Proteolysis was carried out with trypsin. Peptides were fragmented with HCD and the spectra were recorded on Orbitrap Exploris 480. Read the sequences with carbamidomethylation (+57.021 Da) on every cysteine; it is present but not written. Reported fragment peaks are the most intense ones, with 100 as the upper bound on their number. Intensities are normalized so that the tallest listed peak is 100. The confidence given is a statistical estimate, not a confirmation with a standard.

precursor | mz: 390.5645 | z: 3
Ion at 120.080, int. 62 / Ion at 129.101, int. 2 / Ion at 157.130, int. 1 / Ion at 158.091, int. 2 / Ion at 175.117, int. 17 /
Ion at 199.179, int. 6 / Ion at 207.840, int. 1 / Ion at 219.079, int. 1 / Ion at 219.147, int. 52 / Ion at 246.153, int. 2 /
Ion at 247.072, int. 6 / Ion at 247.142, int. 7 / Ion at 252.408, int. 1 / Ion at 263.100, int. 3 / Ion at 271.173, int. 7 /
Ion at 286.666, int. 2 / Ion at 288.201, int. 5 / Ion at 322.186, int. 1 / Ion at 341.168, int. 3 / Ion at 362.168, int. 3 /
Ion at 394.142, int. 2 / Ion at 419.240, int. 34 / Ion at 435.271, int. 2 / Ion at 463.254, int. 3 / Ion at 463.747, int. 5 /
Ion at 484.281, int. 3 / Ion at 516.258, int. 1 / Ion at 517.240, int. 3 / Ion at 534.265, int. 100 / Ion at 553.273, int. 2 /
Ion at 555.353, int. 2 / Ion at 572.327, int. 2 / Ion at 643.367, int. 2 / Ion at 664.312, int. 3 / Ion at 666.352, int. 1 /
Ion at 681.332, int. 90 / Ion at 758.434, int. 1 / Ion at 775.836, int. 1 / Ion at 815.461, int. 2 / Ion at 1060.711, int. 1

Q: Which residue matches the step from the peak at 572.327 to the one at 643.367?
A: Peak-to-peak difference 71.040; matches alanine (A), residue mass 71.037.

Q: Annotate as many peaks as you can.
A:
Imm-F 120.080
y1-NH3 158.091
y1 175.117
a2 199.179
y4^2 286.666
y2 322.186
y3 435.271
y8-H2O^2 463.254
y8-NH3^2 463.747
y4 572.327
y5 643.367
y7 815.461

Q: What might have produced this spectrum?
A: LLQTAAHLFR - near certain, 99%